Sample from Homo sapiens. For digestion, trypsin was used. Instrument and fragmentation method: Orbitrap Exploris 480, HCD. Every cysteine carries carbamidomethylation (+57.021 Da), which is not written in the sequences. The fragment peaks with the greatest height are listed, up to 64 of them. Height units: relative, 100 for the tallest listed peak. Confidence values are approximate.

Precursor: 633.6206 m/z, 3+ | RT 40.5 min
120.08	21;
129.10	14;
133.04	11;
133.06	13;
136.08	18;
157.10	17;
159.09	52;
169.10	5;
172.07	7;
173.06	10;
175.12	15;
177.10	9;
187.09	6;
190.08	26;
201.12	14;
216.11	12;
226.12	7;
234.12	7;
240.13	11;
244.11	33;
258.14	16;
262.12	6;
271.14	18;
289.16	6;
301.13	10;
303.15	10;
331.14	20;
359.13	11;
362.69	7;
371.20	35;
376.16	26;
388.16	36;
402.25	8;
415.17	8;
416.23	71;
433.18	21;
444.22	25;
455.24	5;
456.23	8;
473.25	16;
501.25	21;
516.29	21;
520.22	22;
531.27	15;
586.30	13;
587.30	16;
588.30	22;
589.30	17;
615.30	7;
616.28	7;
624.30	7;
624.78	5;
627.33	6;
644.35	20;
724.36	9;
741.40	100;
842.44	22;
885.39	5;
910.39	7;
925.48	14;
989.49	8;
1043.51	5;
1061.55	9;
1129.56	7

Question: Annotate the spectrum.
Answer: 175.12 = y1 +R, 289.16 = y2 +N, 402.25 = y3 +L, 516.29 = y4 +N, 644.35 = y5 +Q, 741.40 = y6 +P, 371.20 = y6^2, 842.44 = y7 +T, 989.49 = y8 +M(ox), 157.10 = b2 +VG, 271.14 = b3 +N, 362.69 = y6-NH3^2, 925.48 = y8-CH4SO, 129.10 = a2, 120.08 = imm. F, 133.04 = imm. C(cam)

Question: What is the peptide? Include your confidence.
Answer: VGNFSSCSAM(ox)TPQNLNR
How sure: confident
Not ruled out: none

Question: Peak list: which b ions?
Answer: b2 and b3.